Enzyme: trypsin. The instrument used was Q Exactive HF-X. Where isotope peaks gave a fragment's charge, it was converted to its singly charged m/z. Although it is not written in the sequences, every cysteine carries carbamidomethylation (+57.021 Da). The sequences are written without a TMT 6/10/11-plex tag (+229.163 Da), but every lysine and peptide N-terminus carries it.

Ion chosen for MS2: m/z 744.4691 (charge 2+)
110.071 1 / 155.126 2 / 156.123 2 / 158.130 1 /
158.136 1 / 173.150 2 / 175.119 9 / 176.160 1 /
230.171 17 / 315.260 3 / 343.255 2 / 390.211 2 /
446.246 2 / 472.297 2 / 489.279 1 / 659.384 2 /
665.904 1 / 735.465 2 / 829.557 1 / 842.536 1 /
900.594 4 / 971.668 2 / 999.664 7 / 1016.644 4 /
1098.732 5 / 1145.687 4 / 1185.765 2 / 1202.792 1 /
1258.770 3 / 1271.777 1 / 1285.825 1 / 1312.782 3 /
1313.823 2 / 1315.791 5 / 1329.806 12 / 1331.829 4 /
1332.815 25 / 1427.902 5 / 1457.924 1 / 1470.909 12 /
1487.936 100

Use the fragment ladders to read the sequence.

Precursor neutral mass is 1486.924 Da (m/z 744.4691, charge state 2+).

y series read C-terminus first; origin at water plus a proton (19.018):
y1 175.119: +156.101 = R
y3 390.211: +215.092 = perhaps N + T, or Q + S (order unknown)
y4 489.279: +99.068 = V
y6 659.384: +170.105 = perhaps A + V, or G + L/I (order unknown)
y7 1016.644: +357.260 = K(+229.16)
y8 1145.687: +129.043 = E
End of the y ladder to MH+: 342.24 = L/I with the terminal +229.16

Here is the b series, read from the N-terminus and starting from a proton (1.007):
b1 343.255: +342.248 = L/I with the terminal +229.16
b2 472.297: +129.042 = E
b3 829.557: +357.260 = K(+229.16)
b4 900.594: +71.037 = A
b5 999.664: +99.070 = V
b6 1098.732: +99.068 = V
b7 1185.765: +87.033 = S
b8 1313.823: +128.058 = Q
From the last b ion to the whole peptide (MH+ - H2O): 156.10 = R

IEKAVVSQR is the matched peptide, and its calculated mass is 1486.924 Da. Caveat: nothing in these steps tells L from I.

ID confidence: 99%
Peak annotations: 175.119 y1; 230.171 whole tag; 315.260 a1; 343.255 b1; 390.211 y3; 472.297 b2; 489.279 y4; 659.384 y6; 735.465 parent-H2O++; 829.557 b3; 900.594 b4; 971.668 a5; 999.664 b5; 1016.644 y7; 1098.732 b6; 1145.687 y8; 1185.765 b7; 1285.825 a8; 1313.823 b8; 1487.936 parent